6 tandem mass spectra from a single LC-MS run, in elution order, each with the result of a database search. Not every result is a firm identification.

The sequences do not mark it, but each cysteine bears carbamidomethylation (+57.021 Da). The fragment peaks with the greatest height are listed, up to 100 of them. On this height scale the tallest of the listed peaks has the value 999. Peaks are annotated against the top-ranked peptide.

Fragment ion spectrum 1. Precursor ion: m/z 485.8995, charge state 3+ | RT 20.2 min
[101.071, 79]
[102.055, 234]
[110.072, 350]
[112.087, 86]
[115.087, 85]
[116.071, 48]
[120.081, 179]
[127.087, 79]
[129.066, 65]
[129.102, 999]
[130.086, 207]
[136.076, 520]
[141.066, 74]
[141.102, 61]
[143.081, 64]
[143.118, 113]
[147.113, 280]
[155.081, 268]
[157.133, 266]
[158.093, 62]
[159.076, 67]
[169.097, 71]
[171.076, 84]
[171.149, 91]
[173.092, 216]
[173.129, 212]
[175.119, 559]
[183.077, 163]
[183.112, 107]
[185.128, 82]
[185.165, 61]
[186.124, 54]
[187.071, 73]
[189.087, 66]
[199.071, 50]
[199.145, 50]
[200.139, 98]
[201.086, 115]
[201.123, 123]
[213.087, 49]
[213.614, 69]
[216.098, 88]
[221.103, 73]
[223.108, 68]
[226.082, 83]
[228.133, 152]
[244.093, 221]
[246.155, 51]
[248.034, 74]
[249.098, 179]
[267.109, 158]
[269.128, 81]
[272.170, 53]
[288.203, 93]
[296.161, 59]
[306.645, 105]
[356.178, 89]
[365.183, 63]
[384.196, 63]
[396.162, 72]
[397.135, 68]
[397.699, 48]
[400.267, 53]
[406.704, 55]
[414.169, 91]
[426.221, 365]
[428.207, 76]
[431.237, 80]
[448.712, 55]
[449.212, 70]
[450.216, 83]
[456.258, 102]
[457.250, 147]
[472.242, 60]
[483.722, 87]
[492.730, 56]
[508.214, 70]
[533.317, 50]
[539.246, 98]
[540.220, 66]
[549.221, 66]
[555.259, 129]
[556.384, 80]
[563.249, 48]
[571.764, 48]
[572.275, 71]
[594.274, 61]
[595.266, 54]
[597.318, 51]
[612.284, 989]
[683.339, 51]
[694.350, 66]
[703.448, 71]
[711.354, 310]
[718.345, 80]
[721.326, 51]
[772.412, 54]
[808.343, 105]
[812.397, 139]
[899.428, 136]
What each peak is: 102.06 a1 | 110.07 imm H | 112.09 imm R-NH3 | 158.09 y1-NH3 | 173.09 a2 | 175.12 y1 | 183.08 b2-H2O | 201.09 b2 | 213.61 y4²⁺ | 226.08 internal GEG-H2O | 244.09 internal GEG | 269.13 y5-H2O²⁺ | 296.16 b3-H2O | 306.65 y6²⁺ | 356.18 y7²⁺ | 397.70 y8-H2O²⁺ | 406.70 y8²⁺ | 426.22 y4 | 428.21 b4 | 450.22 y9²⁺ | 539.25 b5-H2O | 540.22 b5-NH3 | 555.26 y5 | 563.25 y11-NH3²⁺ | 571.76 y11²⁺ | 594.27 y6-H2O | 595.27 y6-NH3 | 612.28 y6 | 711.35 y7 | 812.40 y8 | 899.43 y9
Suggested sequence: EALNESTVGEGGHR (very strong)
Molecular formula: C58H94N20O24; Theoretical neutral mass: 1454.6750 Da; Precursor mass error: +1.2 ppm

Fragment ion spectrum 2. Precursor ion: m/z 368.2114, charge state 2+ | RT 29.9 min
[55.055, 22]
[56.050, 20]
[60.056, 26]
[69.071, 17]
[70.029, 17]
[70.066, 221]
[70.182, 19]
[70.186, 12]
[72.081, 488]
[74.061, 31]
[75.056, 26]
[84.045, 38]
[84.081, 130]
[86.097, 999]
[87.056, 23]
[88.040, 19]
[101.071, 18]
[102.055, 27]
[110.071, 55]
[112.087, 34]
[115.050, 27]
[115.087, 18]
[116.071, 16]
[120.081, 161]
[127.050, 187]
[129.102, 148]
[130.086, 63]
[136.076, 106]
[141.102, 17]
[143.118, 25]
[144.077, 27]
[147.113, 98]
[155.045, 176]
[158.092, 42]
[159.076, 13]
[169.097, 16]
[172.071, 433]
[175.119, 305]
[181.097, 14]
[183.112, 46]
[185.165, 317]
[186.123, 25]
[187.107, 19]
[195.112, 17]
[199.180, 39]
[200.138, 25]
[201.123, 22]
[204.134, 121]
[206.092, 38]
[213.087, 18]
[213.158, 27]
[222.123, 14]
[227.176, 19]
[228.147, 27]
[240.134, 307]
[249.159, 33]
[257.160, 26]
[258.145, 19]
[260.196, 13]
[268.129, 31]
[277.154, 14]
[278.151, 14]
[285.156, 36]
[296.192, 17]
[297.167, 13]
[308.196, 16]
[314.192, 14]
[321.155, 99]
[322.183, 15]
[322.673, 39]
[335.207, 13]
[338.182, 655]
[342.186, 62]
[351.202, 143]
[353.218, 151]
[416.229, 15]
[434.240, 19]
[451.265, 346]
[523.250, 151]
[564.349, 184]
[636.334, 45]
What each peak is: 72.08 imm V | 112.09 imm R-NH3 | 120.08 imm F | 158.09 y1-NH3 | 159.08 b2 | 175.12 y1 | 240.13 b3-H2O | 258.15 b3
Suggested sequence: SAVVFGR (moderate)

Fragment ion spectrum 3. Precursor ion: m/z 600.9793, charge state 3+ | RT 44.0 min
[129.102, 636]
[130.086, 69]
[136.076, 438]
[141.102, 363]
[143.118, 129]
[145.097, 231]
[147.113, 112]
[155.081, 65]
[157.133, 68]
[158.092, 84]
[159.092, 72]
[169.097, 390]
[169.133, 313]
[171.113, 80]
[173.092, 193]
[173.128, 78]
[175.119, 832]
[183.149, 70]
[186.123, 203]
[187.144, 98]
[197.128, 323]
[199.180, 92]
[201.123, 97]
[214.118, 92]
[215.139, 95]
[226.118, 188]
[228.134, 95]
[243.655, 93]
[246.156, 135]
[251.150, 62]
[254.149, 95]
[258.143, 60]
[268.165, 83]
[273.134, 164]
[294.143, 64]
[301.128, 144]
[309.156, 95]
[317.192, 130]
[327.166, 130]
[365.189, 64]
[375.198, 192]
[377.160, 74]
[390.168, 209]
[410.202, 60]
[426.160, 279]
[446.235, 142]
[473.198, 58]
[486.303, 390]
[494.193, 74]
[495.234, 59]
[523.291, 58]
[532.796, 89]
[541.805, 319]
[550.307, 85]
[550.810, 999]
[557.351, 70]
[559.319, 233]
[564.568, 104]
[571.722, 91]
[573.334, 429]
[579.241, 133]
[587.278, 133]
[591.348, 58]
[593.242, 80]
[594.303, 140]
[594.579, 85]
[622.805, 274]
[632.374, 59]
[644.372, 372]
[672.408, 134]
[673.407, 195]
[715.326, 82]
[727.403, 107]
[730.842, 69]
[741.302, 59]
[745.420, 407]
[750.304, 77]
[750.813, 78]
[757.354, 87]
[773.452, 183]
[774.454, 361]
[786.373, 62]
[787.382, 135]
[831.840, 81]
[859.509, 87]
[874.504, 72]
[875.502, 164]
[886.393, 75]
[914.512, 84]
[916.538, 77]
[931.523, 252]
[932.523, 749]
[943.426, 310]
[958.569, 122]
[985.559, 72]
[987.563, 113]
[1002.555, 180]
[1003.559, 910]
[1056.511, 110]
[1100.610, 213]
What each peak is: 136.08 imm Y | 145.10 a2 | 155.08 b2-H2O | 158.09 y1-NH3 | 173.09 b2 | 175.12 y1 | 186.12 y3-H2O²⁺ | 243.66 y4²⁺ | 486.30 y4 | 495.23 b6 | 573.33 y5 | 594.30 b7 | 644.37 y6 | 727.40 y7-H2O | 745.42 y7 | 943.43 b10 | 1056.51 b11
Suggested sequence: TAGAHGVYEGLTASPLTR (very strong)
Molecular formula: C78H125N23O26; Theoretical neutral mass: 1799.9166 Da; Precursor mass error: -0.3 ppm
Another precursor seems to contribute: VPAGTTILEAAR/2 at m/z 599.84, with 197.13 b2 | 246.16 y2 | 268.17 b3 | 317.19 y3 | 446.24 y4 | 559.32 y5 | 672.41 y6 | 773.45 y7 | 874.50 y8 | 931.52 y9 | 1002.56 y10

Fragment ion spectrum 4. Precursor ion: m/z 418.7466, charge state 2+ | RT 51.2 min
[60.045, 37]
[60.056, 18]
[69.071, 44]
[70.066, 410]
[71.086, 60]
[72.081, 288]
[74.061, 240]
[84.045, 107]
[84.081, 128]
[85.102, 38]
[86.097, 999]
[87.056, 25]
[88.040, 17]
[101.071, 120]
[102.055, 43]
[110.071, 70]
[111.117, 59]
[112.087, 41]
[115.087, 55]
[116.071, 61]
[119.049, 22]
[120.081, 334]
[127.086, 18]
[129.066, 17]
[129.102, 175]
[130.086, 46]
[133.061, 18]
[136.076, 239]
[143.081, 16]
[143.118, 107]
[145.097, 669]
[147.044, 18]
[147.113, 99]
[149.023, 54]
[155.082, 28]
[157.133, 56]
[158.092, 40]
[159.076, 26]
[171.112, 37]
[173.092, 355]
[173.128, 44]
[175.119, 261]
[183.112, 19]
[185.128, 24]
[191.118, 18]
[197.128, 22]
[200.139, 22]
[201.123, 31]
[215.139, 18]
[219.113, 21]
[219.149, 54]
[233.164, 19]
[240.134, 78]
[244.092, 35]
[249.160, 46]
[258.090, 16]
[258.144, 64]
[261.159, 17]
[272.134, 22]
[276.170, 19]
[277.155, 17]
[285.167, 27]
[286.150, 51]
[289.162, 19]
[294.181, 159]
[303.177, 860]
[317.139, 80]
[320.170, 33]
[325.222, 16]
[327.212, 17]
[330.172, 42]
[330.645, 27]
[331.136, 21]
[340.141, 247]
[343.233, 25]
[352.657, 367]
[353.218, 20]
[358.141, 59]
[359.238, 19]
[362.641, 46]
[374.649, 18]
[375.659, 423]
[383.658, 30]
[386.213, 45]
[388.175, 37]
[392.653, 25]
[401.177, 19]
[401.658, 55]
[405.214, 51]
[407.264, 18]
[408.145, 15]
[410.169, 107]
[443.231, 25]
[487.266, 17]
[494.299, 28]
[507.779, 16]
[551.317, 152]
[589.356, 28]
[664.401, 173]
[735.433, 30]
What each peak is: 60.05 imm S | 74.06 a1 | 84.08 imm K-NH3 | 86.10 imm L/I | 120.08 imm F | 129.10 y1-H2O | 130.09 y1-NH3 | 145.10 a2 | 147.11 y1 | 155.08 b2-H2O | 173.09 b2 | 240.13 internal LGS-H2O | 258.14 internal LGS | 276.17 y2-H2O | 277.16 y2-NH3 | 294.18 y2 | 405.21 internal GSLF | 407.26 y3 | 494.30 y4 | 551.32 y5 | 664.40 y6 | 735.43 y7
Suggested sequence: TALGSLFK (very strong)
Molecular formula: C39H65N9O11; Theoretical neutral mass: 835.4804 Da; Precursor mass error: -2.0 ppm

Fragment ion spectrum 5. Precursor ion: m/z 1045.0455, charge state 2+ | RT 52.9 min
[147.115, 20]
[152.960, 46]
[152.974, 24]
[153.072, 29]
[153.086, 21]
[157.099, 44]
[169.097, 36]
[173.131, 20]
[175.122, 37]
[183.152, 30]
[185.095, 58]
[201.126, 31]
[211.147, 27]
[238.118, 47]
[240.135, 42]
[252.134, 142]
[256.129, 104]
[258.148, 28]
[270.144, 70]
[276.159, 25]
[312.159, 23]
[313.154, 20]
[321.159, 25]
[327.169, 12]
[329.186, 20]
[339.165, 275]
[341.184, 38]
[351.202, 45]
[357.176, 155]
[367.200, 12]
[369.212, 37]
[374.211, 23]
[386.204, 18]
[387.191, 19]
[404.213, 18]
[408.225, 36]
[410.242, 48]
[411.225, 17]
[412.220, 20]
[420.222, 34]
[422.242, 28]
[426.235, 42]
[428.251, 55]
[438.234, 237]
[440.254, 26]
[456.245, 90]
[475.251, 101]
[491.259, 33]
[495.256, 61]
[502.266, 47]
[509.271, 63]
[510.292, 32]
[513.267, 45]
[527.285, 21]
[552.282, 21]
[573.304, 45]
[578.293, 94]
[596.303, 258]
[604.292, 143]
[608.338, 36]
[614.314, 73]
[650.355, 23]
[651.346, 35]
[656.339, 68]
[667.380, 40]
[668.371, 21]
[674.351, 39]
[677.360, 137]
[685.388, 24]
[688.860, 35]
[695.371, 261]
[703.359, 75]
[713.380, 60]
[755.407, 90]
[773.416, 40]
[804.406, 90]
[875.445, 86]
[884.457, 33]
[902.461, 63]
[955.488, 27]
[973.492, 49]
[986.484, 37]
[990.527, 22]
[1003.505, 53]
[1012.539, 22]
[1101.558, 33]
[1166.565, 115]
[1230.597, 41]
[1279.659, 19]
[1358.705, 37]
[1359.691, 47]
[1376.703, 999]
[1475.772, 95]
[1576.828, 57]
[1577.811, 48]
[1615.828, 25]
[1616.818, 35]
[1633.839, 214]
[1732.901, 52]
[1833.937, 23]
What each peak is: 147.12 y1 | 157.10 a2 | 169.10 internal PA | 185.10 b2 | 238.12 b3-H2O | 252.13 internal PAT-H2O | 256.13 b3 | 258.15 y2-H2O | 270.14 internal PAT | 276.16 y2 | 339.17 b4-H2O | 357.18 b4 | 369.21 internal PATV | 386.20 y3-H2O | 387.19 y3-NH3 | 404.21 y3 | 426.24 internal PATVG | 428.25 a5 | 438.23 b5-H2O | 456.25 b5 | 475.25 y4 | 495.26 b6-H2O | 502.27 internal PIYQ | 513.27 b6 | 527.29 internal PATVGT | 573.30 internal PIYQA | 596.30 b7-H2O | 604.29 y5 | 614.31 b7 | 674.35 internal PIYQAT | 685.39 a8 | 688.86 y12²⁺ | 695.37 b8-H2O | 703.36 y6 | 713.38 b8 | 804.41 y7 | 875.45 y8 | 986.48 y9-NH3 | 1003.51 y9 | 1166.57 y10 | 1279.66 y11 | 1358.71 y12-H2O | 1359.69 y12-NH3 | 1376.70 y12 | 1475.77 y13 | 1576.83 y14 | 1615.83 y15-H2O | 1616.82 y15-NH3 | 1633.84 y15 | 1732.90 y16 | 1833.94 y17
Suggested sequence: SPATVGTVPIYQATVEAQEK (very strong)
Molecular formula: C92H149N23O32; Theoretical neutral mass: 2088.0739 Da; Precursor mass error: +1.2 ppm; Protein: Phosphomethylpyrimidine synthase (thiC, Q2RIM5); Residues: 114-133

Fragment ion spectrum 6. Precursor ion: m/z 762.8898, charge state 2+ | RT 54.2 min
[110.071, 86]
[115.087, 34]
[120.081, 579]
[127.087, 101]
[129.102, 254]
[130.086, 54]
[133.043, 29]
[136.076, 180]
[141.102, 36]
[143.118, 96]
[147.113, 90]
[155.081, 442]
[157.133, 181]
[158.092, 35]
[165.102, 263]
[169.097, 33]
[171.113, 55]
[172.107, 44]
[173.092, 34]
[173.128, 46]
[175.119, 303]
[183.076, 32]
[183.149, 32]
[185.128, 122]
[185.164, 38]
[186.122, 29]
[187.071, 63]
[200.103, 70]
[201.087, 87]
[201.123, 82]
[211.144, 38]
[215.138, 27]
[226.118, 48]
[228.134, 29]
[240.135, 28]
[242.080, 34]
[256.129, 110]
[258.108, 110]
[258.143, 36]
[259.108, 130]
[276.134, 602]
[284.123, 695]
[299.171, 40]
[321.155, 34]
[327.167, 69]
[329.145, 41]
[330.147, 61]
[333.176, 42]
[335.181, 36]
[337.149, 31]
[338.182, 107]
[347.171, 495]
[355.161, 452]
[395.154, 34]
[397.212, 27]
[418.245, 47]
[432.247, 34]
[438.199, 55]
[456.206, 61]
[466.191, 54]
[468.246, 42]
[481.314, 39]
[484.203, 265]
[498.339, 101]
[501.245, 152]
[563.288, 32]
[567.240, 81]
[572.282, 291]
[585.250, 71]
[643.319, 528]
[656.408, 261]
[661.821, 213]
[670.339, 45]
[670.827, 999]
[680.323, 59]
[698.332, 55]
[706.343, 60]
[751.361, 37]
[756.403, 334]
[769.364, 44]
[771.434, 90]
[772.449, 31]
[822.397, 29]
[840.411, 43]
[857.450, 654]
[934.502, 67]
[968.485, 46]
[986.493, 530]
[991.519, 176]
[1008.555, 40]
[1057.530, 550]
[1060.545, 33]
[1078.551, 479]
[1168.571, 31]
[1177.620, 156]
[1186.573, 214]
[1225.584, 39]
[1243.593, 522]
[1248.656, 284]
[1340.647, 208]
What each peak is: 127.09 internal PG-CO | 136.08 imm Y | 141.10 internal AP-CO | 155.08 internal PG | 157.13 a2 | 158.09 y1-NH3 | 169.10 internal AP | 173.09 internal EA-CO | 175.12 y1 | 183.08 internal EA-H2O | 185.13 b2 | 187.07 internal GE | 201.09 internal EA | 215.14 internal TL | 226.12 internal APG | 258.11 internal GEA | 284.12 internal PGE | 321.16 y2-NH3 | 338.18 y2 | 355.16 internal APGE | 468.25 b5 | 484.20 internal PGEAE | 501.25 y3 | 572.28 y4 | 585.25 internal PGEAET | 643.32 y5 | 661.82 y12-H2O²⁺ | 670.83 y12²⁺ | 706.34 y13²⁺ | 751.36 b8-H2O | 756.40 y6 | 769.36 b8 | 857.45 y7 | 968.49 y8-H2O | 986.49 y8 | 1057.53 y9 | 1168.57 y10-H2O | 1186.57 y10 | 1225.58 y11-H2O | 1243.59 y11 | 1340.65 y12
Suggested sequence: LAPGEAETLAAYYR (very strong)
Molecular formula: C69H105N17O22; Theoretical neutral mass: 1523.7620 Da; Precursor mass error: +2.0 ppm

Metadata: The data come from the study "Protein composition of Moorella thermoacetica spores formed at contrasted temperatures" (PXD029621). The sample was taken from Moorella thermoacetica ATCC 39073. The study asks how sporulation temperature affects the structure and protein composition of Moorella thermoacetica spores. Spores were produced at the optimal (55 °C) or low-limit (45 °C) temperature, and total spore protein extracts were compared by label-free shotgun proteomics on three biological replicates per temperature. Spores lysed by bead beating, proteins given a short SDS-PAGE migration and in-gel trypsin digestion; nanoLC C18 75-min gradient on a Q Exactive Plus, data-dependent HCD, label-free spectral counting. Proteolysis was carried out with trypsin. Acquisition: HCD on Exactive Plus.